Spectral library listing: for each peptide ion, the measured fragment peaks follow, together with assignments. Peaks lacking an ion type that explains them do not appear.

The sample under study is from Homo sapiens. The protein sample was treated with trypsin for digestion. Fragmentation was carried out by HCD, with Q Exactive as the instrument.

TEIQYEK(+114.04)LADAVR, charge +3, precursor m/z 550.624
101.072 <15> <Q immonium>
102.056 <21> <E immonium>
136.076 <40> <Y immonium>
143.118 <25> <int. AV-CO>
158.093 <8> <y1-NH3>
159.077 <7> <int. AD-CO>
171.113 <17> <int. AV>
175.119 <38> <y1>
187.072 <8> <int. AD>
203.103 <100> <a2>
213.087 <7> <b2-H2O>
231.098 <92> <b2>
242.150 <24> <int. IQ>
345.226 <40> <y3>
443.760 <8> <y7(2+)>
460.253 <35> <y4>
531.290 <63> <y5>
644.375 <44> <y6>
644.837 <13> <y10-H2O(2+)>
886.513 <13> <y7>
1015.556 <7> <y8>
1178.622 <14> <y9>
Probability: 0.99

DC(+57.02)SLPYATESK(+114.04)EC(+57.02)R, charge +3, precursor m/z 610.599
102.056 <13> <E immonium>
136.076 <51> <Y immonium>
173.129 <27> <int. SL-CO>
175.119 <24> <y1>
201.124 <12> <int. SL>
207.113 <13> <int. YA-CO>
231.098 <6> <int. TE>
233.129 <100> <int. PY-CO>
235.108 <8> <int. YA>
248.070 <19> <a2>
261.124 <60> <int. PY>
276.066 <52> <b2>
332.161 <35> <int. PYA>
335.150 <27> <y2>
345.087 <42> <b3-H2O>
363.098 <23> <b3>
397.186 <8> <y5(2+)>
433.208 <9> <int. PYAT>
458.171 <7> <b4-H2O>
464.192 <20> <y3>
503.225 <7> <y7-H2O(2+)>
512.230 <5> <y7(2+)>
538.744 <6> <y8-H2O(2+)>
562.252 <6> <int. PYATE>
629.283 <8> <y9(2+)>
668.803 <19> <y10-H2O(2+)>
677.808 <60> <y10(2+)>
706.330 <12> <y4>
734.349 <6> <y11(2+)>
793.363 <39> <y5>
922.406 <24> <y6>
1023.454 <40> <y7>
1076.483 <9> <y8-H2O>
1094.492 <47> <y8>
1257.556 <14> <y9>
1354.615 <9> <y10>
Probability: 0.99

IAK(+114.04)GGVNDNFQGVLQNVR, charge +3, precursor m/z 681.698
101.072 <18> <Q immonium>
120.081 <97> <F immonium>
157.134 <22> <a2>
175.119 <68> <y1>
185.129 <21> <b2>
185.165 <100> <int. VL-CO>
186.087 <8> <int. QG>
213.160 <31> <int. VL>
214.120 <7> <int. VN>
230.077 <9> <int. ND>
242.150 <8> <int. LQ>
271.140 <7> <int. GVN>
274.188 <7> <y2>
276.135 <8> <int. FQ>
371.205 <7> <y3-NH3>
388.231 <19> <y3>
427.268 <20> <b3>
456.259 <7> <int. K(+114.04)GGV>
516.290 <32> <y4>
565.786 <6> <b10(2+)>
629.375 <59> <y5>
728.444 <12> <y6>
785.465 <100> <y7>
896.497 <12> <y8-NH3>
913.524 <34> <y8>
983.497 <6> <b9>
1060.596 <6> <y9>
Probability: 0.99